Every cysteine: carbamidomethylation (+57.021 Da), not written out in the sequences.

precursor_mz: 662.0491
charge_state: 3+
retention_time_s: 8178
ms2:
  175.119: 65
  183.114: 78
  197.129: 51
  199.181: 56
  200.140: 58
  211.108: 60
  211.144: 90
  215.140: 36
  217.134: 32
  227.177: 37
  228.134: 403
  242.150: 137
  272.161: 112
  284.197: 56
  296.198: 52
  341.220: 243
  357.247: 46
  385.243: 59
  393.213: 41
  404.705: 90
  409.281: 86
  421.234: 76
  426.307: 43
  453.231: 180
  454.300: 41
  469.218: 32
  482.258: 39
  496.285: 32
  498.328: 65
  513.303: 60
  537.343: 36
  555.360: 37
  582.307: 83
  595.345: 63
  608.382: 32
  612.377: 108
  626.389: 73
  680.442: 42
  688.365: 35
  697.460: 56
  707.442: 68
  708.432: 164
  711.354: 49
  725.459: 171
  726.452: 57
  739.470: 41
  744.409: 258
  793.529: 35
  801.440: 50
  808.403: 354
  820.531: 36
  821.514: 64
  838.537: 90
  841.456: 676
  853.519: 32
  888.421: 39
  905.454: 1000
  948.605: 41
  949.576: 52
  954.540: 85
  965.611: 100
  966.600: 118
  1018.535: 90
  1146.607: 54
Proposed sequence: LNLLTGLLQLPPELM(+15.99)FR - confident, 99%
Molecular formula: C92H154N22O24S
Theoretical neutral mass: 1983.1227 Da
Precursor mass error: +1.4 ppm
Cleavages seen: 14 of 16
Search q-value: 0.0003
Observed mass: 1983.125 Da
Order taken from the database: L1-N2, M15-F16
Annotated peaks: y1 = 175.119; internal-LT-H2O = 197.129; internal-LL-CO = 199.181; a2 = 200.140; b2-NH3 = 211.108; internal-LP = 211.144; internal-LT = 215.140; internal-LL = 227.177; b2 = 228.134; internal-LQ = 242.150; internal-LTG = 272.161; internal-GLL = 284.197; b3 = 341.220; internal-LLTG = 385.243; y6++ = 404.705; y7-CH4SO++ = 421.234; a4 = 426.307; y7++ = 453.231; b4 = 454.300; y3 = 469.218; b5-H2O = 537.343; b5 = 555.360; y4 = 582.307; b6-NH3 = 595.345; b6 = 612.377; a7 = 697.460; b7-H2O = 707.442; b7-NH3 = 708.432; y5 = 711.354; b7 = 725.459; y6-CH4SO = 744.409; y6 = 808.403; b8-H2O = 820.531; b8-NH3 = 821.514; b8 = 838.537; y7-CH4SO = 841.456; y7-NH3 = 888.421; y7 = 905.454; b9-H2O = 948.605; b9-NH3 = 949.576; y8-CH4SO = 954.540; b9 = 966.600; y8 = 1018.535; y9 = 1146.607

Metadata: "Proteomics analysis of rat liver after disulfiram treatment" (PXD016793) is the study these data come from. The biological source of the sample is Rattus norvegicus. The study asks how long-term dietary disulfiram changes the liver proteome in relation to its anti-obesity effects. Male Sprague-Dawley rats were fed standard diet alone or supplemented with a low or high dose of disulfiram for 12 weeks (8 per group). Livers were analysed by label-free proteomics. The proteins had been digested by trypsin. The instrument in this experiment was Q Exactive; ions were fragmented by HCD.